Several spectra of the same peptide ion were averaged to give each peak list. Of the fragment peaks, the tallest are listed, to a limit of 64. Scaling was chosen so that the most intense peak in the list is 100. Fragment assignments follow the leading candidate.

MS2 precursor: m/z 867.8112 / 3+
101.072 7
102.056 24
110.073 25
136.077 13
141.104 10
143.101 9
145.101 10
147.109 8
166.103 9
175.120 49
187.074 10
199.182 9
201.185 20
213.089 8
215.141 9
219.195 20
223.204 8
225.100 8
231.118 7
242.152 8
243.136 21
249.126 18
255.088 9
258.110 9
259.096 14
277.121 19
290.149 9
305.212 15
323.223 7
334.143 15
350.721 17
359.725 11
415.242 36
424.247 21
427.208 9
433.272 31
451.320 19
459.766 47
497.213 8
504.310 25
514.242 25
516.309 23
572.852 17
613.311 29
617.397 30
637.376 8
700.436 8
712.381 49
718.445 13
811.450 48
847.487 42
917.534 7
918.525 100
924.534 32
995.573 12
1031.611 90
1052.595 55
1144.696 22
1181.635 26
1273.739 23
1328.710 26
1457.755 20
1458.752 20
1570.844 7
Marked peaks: Imm-Q (101.072); Imm-E (102.056); Imm-H (110.073); y(1) (175.120); internal-EG (187.074); internal-LT (215.141); internal-SH (225.100); internal-GAL (242.152); internal-IE (243.136); internal-EF-CO (249.126); internal-EGA (258.110); internal-EF (277.121); y(2) (290.149); tag ion (305.212); internal-FEG (334.143); y(3) (427.208); b(1) (433.272); y(4)-NH3 (497.213); b(2) (504.310); y(4) (514.242); y(5) (613.311); b(3) (617.397); b(4)-H2O (700.436); y(6) (712.381); b(4) (718.445); y(7) (811.450); b(5) (847.487); b(6) (918.525); y(8) (924.534); y(9) (995.573); b(7) (1031.611); y(10) (1052.595); b(8) (1144.696); y(11) (1181.635); b(9) (1273.739); y(12) (1328.710); y(13) (1457.755); y(13) isotope (1458.752); y(14) (1570.844)
Candidate: [iTRAQ8plex]-QALTEALIEFEGALVVVSHDR - confident
Molecular formula: C109[13C]7H189N30[15N]O36 | Monoisotopic mass: 2600.4117 Da | Matched intensity: 73% | Cleavages seen: 20 of 20 | Organism: Escherichia coli | Order not fixed by the main ion series: none

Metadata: The biological source of the sample is Escherichia coli. Fragmentation type: HCD.